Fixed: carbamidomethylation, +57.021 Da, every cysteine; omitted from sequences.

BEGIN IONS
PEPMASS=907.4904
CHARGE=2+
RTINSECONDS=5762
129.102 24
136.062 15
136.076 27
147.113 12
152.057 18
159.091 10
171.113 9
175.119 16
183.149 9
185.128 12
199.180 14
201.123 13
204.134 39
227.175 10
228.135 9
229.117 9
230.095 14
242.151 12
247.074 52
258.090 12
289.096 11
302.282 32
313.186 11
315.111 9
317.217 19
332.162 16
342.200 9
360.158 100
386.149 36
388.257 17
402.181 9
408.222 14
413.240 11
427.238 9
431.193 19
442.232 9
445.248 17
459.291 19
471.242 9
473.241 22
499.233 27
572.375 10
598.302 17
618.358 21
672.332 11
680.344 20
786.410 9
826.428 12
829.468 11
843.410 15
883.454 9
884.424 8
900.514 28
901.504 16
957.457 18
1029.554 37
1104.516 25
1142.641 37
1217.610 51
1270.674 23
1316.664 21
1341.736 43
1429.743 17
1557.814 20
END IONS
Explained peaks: y1 +K at 147.113; y2 +G at 204.134; y3 +L at 317.217; y4 +A at 388.257; y5 +A at 459.291; y6 +I at 572.375; y8 +EQ at 829.468; y9 +A at 900.514; y10 +E at 1029.554; y11 +I at 1142.641; y13 +AQ at 1341.736; b2 +MD at 247.074; b3 +L at 360.158; b4 +I at 473.241; b6 +AQ at 672.332; y1-H2O at 129.102; a3 at 332.162; a4 at 445.248; internal ALG at 242.151; internal IAQ at 313.186; internal DLI at 342.200; internal DLIA at 413.240; internal AQIE at 442.232
Peptide matches:
1) MDLIAQIEAEQIAALGK, 99%
PTMs: none
Molecular formula: C79H136N20O26S
Calculated mass: 1812.9655 Da
Error: +0.4 ppm
Matched intensity: 46%
Backbone bonds with an ion: 13 of 16
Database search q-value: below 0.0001
Residues the ladder does not order: M1-D2, A5-Q6, E10-Q11

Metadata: The protein sample was treated with trypsin for digestion. Tandem mass spectra were obtained on Q Exactive HF-X by means of HCD fragmentation.